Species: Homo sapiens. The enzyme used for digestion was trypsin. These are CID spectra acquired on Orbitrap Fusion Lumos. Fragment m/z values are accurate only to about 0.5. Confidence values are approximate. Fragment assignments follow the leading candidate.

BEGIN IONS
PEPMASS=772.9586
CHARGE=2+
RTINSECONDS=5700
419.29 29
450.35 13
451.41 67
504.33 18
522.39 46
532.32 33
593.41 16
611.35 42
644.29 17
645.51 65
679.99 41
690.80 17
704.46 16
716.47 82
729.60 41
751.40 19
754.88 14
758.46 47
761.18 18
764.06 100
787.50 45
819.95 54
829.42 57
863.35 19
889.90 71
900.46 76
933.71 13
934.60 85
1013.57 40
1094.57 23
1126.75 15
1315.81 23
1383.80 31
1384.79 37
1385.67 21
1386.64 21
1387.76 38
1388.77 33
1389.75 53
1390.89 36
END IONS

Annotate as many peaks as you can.
419.29 (b1), 451.41 (y1), 504.33 (a2), 532.32 (b2), 593.41 (y2-H2O), 611.35 (y2), 645.51 (b3), 716.47 (b4), 758.46 (y3), 764.06 (parent-H2O 2+), 787.50 (b5), 829.42 (y4), 900.46 (y5), 934.60 (b6), 1013.57 (y6), 1094.57 (b7), 1126.75 (y7)

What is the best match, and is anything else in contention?
(tmtpro)-NLLAAFC(cam)K(tmtpro)
How sure: near certain

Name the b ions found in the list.
b1, b2, b3, b4, b5, b6 and b7.